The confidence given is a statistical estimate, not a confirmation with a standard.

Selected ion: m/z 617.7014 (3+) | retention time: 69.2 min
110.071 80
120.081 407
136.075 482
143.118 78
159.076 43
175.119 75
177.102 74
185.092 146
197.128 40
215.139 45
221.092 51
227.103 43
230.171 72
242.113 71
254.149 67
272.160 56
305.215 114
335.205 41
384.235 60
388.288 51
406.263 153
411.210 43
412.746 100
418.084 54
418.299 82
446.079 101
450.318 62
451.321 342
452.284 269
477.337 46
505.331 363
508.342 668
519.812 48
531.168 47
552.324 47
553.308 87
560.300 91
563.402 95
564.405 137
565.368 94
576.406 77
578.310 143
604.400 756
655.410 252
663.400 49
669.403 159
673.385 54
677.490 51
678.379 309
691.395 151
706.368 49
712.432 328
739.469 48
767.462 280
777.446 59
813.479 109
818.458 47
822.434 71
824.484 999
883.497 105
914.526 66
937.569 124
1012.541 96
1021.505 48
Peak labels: 120.081 [imm(F)] | 136.075 [imm(Y)] | 159.076 [TG internal] | 197.128 [IT-H2O internal] | 215.139 [IT internal] | 221.092 [YG internal] | 254.149 [GIT-H2O internal] | 272.160 [GIT internal] | 305.215 [intact tag] | 406.263 [b1] | 451.321 [y1] | 477.337 [a2] | 505.331 [b2] | 508.342 [y2] | 576.406 [a3] | 604.400 [b3] | 655.410 [y3] | 712.432 [y4] | 739.469 [a4] | 767.462 [b4] | 813.479 [y5] | 824.484 [b5] | 914.526 [y6] | 937.569 [b6]
Peptide: (+304.21)-TVVYGITTGFGK(+304.21)
How sure: 0.99
Chemical formula: C74[13C]14H141N15[15N]4O23 | Theoretical neutral mass: 1850.0799 Da | Mass error: +1.3 ppm | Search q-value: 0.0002 | From protein: Histidine ammonia-lyase (HAL, P42357) | Stretches of unproven order: none

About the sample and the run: The sample derives from Homo sapiens. Experimental condition: material: cells. Digestion protease: trypsin. The data were collected using HCD fragmentation.